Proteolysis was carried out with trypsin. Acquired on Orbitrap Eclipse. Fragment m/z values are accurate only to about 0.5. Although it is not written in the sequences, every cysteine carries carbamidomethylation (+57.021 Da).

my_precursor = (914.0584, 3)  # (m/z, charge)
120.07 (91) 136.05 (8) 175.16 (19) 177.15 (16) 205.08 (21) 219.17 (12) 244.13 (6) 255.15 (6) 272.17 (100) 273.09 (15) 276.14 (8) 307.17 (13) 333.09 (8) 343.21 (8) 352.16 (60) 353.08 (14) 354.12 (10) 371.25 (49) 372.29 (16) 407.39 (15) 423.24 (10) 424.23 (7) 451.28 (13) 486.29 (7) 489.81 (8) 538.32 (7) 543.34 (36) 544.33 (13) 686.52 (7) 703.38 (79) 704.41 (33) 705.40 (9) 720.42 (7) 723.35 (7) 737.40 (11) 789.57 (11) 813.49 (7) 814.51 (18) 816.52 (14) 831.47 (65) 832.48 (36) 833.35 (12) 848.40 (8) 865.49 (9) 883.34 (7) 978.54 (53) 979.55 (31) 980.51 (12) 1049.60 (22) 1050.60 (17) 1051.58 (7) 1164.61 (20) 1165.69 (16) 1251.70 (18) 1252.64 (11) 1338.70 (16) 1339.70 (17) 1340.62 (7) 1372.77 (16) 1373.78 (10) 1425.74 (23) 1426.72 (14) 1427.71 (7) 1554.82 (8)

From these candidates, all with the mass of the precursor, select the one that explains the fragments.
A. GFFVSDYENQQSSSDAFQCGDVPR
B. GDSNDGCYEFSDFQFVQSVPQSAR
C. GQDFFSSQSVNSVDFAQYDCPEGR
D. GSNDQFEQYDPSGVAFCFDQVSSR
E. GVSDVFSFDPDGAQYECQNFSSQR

It's A: GFFVSDYENQQSSSDAFQCGDVPR. Looking at matched b and y ions, we get 20 for A, 4 for B, 1 for C, 4 for D and 4 for E.

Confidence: 99%
Assigned peaks:
* 120.07 = Imm-F
* 136.05 = Imm-Y
* 175.16 = y1
* 177.15 = a2
* 205.08 = b2
* 255.15 = y2-NH3
* 272.17 = y2
* 352.16 = b3
* 353.08 = b3 M+1
* 371.25 = y3
* 372.29 = y3 M+1
* 451.28 = b4
* 486.29 = y4
* 489.81 = y8++
* 538.32 = b5
* 543.34 = y5
* 544.33 = y5 M+1
* 703.38 = y6
* 704.41 = y6 M+1
* 813.49 = y7-H2O
* 814.51 = y7-NH3
* 816.52 = b7
* 831.47 = y7
* 832.48 = y7 M+1
* 978.54 = y8
* 979.55 = y8 M+1
* 1049.60 = y9
* 1050.60 = y9 M+1
* 1164.61 = y10
* 1165.69 = y10 M+1
* 1251.70 = y11
* 1252.64 = y11 M+1
* 1338.70 = y12
* 1425.74 = y13
* 1426.72 = y13 M+1